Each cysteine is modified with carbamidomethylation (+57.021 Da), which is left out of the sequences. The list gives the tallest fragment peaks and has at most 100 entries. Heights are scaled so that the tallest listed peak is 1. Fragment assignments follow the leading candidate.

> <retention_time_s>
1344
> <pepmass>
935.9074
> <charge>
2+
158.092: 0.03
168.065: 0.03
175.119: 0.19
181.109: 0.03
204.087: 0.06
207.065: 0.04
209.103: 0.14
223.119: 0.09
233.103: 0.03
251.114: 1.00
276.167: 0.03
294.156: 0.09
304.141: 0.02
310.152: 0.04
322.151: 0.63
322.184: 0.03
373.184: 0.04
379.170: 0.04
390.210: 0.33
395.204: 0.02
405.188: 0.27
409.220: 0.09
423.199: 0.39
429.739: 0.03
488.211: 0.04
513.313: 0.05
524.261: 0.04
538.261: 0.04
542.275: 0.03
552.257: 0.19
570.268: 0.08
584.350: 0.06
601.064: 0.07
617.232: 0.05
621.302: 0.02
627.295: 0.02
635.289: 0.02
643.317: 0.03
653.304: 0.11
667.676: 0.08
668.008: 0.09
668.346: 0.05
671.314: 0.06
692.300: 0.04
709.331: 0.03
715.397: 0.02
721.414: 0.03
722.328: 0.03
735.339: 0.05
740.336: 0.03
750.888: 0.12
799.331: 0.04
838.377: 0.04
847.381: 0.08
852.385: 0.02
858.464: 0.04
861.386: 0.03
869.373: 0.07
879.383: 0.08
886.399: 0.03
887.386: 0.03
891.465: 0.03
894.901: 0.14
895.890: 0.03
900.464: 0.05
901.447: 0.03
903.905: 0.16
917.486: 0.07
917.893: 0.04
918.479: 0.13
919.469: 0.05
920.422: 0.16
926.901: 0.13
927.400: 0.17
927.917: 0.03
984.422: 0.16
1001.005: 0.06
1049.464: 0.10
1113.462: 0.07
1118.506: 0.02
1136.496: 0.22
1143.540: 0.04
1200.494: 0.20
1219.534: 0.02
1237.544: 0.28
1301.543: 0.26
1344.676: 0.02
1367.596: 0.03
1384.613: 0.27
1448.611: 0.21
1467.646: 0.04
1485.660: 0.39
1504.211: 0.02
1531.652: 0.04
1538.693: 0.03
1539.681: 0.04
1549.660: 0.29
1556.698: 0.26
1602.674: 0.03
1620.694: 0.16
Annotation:
ion	m/z
b2	251.114
b3	322.151
y13-CH4SO	1485.660
b4	423.199
y13	1549.660
y11-CH4SO	1237.544
y12-CH4SO	1384.613
b4-H2O	405.188
y11	1301.543
y14-CH4SO	1556.698
y10-CH4SO	1136.496
y12	1448.611
y10	1200.494
b5-H2O	552.257
y1	175.119
y7	927.400
y14	1620.694
y8	984.422
precursor-CH4SO(2+)	903.905
y8-CH4SO	920.422
HA internal	209.103
precursor-H2O(2+)	926.901
b6-H2O	653.304
y9-CH4SO	1049.464
a3	294.156
a2	223.119
y3	409.220
y15-CH4SO(2+)	847.381
y15(2+)	879.383
b5	570.268
y9	1113.462
b8-H2O	869.373
b6	671.314
y6-CH4SO	735.339
y13-H2O	1531.652
y4	538.261
HAT internal	310.152
b7-H2O	740.336
a5	542.275
b8	887.386
a6	643.317
y14-H2O	1602.674
y2	322.184
y1-NH3	158.092
b2-H2O	233.103
HA-CO internal	181.109
b3-H2O	304.141
y5-CH4SO	621.302
a4	395.204
Matches:
#1 [Acetyl]-AHATFTSEGQNM[Oxidation]ESFR, probability 99%
Elemental formula: C78H115N23O29S | Monoisotopic mass: 1869.7952 Da | Mass error: +2.7 ppm | Cleavages seen: 13 of 15 | Neutral mass: 1869.800 Da | Residues the ladder does not order: Q10-M12

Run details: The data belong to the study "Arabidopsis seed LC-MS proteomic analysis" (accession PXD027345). This sample is of Arabidopsis thaliana origin. Experimental condition: strain: Columbia-0; material: germinating seeds; genotype: wild type; extract: total protein, chloroform/methanol precipitation, tryptic digest. For digestion, trypsin was used. Measured on Q Exactive HF (HCD).